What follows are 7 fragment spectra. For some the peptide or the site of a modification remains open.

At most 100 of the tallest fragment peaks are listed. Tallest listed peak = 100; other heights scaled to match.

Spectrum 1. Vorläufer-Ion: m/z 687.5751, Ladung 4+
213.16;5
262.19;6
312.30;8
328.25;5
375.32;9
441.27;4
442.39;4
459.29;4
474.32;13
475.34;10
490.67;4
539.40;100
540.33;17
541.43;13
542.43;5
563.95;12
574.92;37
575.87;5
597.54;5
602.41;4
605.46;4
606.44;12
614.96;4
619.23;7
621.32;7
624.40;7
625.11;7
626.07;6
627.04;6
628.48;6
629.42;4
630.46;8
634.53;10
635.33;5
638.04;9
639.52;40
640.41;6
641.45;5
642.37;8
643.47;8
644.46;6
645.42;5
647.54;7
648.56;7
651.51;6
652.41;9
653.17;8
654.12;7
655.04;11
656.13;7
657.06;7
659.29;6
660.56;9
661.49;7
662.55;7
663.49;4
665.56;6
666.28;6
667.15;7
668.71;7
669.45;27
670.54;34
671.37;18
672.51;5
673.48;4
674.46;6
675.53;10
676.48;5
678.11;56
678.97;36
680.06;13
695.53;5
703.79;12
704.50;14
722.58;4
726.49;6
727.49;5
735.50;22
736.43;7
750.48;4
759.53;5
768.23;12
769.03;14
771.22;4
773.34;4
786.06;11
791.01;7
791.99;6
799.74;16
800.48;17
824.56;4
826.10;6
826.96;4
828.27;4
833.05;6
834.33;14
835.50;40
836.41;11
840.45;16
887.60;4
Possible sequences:
  VEQATHASEEEEEEAPPPVATRPDK selected as M+1 [0.99]
Peaks accounted for: y2 = 262.19 | y10++ = 539.40 | y11++ = 574.92 | y12++ = 639.52 | y13++ = 703.79 | b6 = 666.28 | b11++ = 606.44 | b13++ = 735.50 | b14++ = 799.74 | b15++ = 835.50 | y6-H2O = 669.45

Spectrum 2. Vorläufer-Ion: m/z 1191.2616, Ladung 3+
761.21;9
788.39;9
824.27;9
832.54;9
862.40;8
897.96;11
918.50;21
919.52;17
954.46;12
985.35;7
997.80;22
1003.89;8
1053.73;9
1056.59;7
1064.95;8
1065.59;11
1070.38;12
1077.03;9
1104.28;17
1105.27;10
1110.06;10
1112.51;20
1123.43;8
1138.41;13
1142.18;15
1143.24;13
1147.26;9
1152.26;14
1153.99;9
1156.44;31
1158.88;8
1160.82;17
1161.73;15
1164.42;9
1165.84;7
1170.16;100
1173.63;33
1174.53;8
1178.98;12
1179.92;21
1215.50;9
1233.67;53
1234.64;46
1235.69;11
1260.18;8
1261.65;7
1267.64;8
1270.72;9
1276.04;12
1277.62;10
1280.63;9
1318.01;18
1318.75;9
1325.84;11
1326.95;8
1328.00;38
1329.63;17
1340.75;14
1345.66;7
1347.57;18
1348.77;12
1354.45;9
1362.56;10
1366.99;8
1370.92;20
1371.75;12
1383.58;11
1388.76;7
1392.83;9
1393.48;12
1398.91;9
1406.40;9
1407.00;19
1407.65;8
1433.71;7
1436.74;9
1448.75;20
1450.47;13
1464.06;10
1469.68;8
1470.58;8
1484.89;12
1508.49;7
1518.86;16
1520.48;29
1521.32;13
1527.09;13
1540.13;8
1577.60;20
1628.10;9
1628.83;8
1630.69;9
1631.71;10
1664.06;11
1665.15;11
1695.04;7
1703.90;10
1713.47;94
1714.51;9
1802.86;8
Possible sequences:
  DVFQAAGVPVKFEEIYLSETNPSMSANLDTAVK selected as M+1 [0.30]
  DVFQ[+0.9840]AAGVPVKFEEIYLSETNPSMSANLDTAVK [0.10]
  none of these [0.60]
Peaks accounted for for the first candidate: y9 = 918.50 | y12 = 1233.67 | y13 = 1347.57 | y14 = 1448.75 | y21++ = 1156.44 | b8 = 788.39 | b13 = 1388.76 | b15 = 1630.69 | b18++ = 997.80 | b23++ = 1261.65 | b25++ = 1370.92 | b26++ = 1406.40 | y13-H2O = 1329.63 | b11 or b20++ = 1112.51 | y15 or b29++ = 1577.60 | y12 isotope = 1234.64 | y13 isotope = 1348.77 | b15 isotope = 1631.71

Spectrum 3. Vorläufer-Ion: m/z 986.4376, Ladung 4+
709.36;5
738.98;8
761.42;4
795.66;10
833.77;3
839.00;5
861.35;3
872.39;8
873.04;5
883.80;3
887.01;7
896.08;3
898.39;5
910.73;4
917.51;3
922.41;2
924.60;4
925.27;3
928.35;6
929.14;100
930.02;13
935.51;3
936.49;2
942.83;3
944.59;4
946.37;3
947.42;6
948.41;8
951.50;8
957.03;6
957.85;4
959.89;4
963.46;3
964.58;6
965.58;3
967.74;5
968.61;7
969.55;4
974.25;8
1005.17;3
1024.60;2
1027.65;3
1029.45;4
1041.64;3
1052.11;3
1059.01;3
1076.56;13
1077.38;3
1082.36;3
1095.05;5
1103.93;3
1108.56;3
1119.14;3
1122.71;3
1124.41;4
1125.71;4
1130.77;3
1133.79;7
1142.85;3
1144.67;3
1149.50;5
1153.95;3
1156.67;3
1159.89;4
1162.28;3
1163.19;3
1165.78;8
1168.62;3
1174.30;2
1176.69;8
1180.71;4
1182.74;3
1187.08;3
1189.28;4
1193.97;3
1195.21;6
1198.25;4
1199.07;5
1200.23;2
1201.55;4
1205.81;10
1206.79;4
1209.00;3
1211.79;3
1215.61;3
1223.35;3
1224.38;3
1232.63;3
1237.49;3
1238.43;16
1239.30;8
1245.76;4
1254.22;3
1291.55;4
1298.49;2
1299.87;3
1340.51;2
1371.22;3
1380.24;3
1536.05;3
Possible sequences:
  DMAAFNERPIIFALSNPTSMSEC[+57.0215]SAEEAYNFSEGR selected as M+1 [0.60]
  DMAAFNERPIIFALSN[+0.9840]PTSMSEC[+57.0215]SAEEAYNFSEGR [0.15]
  none of these [0.25]
Peaks accounted for for the first candidate: y6 = 709.36 | y7 = 872.39 | y10 = 1201.55 | y19++ = 1076.56 | b14++ = 795.66

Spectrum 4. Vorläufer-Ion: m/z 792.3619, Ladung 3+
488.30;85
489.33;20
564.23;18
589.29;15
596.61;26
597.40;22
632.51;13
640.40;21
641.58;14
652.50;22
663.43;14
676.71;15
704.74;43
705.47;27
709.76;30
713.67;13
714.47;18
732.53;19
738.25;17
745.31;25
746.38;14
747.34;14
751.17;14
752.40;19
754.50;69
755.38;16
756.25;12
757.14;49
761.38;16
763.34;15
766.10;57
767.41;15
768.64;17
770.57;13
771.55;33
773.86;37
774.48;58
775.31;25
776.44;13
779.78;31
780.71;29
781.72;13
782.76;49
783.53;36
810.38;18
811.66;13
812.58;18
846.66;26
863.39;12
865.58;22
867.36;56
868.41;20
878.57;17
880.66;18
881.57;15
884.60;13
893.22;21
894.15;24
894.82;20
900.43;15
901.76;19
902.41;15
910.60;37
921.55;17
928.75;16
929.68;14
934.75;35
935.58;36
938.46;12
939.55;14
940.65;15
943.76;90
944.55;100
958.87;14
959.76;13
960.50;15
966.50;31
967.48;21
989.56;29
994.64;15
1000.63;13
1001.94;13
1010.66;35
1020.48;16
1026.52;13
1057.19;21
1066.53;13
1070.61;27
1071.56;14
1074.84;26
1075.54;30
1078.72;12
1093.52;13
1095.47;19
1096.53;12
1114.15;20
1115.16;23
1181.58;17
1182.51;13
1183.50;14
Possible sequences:
  YHPEGPEGPEWEVDYTPPFK selected as M+1 [0.99]
Peaks accounted for: y4 = 488.30 | y5 = 589.29 | y6 = 752.40 | y8 = 966.50 | y9 = 1095.47 | y13++ = 782.76 | b7 = 810.38 | b10 = 1093.52 | b11++ = 640.40 | b12++ = 704.74 | b16++ = 943.76 | y12++ or b13++ = 754.50 | y7 or b8 = 867.36 | y4 isotope = 489.33 | y8 isotope = 967.48 | y9 isotope = 1096.53

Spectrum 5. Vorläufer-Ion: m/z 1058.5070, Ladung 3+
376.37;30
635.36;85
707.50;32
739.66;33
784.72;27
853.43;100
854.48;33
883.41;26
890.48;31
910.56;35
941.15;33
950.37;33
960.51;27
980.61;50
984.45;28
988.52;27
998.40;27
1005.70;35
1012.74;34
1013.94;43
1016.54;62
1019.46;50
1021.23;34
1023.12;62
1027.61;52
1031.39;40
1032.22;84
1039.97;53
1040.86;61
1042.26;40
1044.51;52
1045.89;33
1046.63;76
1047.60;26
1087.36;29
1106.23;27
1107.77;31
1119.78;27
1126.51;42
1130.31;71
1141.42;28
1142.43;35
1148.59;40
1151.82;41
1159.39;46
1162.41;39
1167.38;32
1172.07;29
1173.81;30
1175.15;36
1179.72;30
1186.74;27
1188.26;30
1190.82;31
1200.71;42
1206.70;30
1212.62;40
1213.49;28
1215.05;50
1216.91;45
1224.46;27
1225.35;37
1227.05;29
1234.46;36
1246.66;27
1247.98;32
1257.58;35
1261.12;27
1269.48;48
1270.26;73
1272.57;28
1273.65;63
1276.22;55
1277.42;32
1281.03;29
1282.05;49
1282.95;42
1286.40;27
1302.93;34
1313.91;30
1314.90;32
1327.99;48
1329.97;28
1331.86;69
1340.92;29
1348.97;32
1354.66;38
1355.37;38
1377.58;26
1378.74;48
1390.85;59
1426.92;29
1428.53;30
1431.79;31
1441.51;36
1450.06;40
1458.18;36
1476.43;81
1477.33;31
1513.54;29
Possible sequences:
  ETYVTSDYGNPTLMLLTFDSAFASTATAGK selected as M+1 [0.90]
Peaks accounted for: y4 = 376.37 | y7 = 635.36 | y9 = 853.43 | y12 = 1126.51 | y13 = 1273.65 | y22++ = 1107.77 | y24++ = 1246.66 | y26++ = 1340.92 | b9 = 1016.54 | b9-H2O = 998.40 | y9 isotope = 854.48

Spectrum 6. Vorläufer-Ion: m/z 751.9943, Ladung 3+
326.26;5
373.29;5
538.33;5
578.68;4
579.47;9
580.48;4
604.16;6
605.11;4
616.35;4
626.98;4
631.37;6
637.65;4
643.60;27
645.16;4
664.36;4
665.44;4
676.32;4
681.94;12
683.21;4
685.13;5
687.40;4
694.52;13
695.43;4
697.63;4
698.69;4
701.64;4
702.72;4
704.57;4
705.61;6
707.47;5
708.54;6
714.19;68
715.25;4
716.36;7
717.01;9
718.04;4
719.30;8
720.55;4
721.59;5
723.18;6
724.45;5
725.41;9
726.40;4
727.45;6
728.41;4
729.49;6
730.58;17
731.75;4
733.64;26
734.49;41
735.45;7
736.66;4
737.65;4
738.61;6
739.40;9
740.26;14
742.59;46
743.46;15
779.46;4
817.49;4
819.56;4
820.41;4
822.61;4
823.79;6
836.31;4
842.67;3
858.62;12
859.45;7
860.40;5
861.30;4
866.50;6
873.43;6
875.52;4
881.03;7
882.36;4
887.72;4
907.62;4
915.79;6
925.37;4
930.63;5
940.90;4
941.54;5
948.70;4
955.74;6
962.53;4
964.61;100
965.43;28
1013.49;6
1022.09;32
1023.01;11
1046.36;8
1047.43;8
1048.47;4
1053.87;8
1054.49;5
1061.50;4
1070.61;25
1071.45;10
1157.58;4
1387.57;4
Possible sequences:
  IPDPDAEKPEDWDENEPEK selected as M+1 [0.90]
Peaks accounted for: y5 = 616.35 | y8 = 1046.36 | y11 = 1387.57 | y11++ = 694.52 | y14++ = 858.62 | y16++ = 964.61 | y16+++ = 643.60 | y17++ = 1022.09 | y17+++ = 681.94 | y18++ = 1070.61 | y18+++ = 714.19 | b3 = 326.26 | b5 = 538.33 | b8 = 866.50

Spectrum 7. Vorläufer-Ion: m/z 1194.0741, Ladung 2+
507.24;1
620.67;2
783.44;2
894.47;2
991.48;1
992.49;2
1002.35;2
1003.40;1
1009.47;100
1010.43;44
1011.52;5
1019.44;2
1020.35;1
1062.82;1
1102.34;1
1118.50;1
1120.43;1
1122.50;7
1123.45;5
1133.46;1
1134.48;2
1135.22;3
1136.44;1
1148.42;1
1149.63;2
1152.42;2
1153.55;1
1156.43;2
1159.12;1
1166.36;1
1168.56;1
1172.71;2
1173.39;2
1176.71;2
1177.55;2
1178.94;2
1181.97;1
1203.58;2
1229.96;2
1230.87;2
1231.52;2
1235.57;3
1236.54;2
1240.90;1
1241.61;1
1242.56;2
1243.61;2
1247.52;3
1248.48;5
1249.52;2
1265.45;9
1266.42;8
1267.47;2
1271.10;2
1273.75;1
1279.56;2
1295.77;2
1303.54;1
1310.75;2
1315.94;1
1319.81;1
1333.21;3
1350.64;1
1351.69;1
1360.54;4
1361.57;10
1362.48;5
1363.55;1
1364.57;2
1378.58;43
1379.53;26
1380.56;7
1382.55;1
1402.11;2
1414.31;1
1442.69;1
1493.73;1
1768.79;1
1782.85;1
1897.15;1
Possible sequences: no reliable match

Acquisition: Organism(s): Magallana gigas. Sample conditions: material: gill mitochondria; extract: phosphoprotein-enriched mitochondrial proteins. Digested with trypsin. Fragment m/z values are accurate only to about 0.5.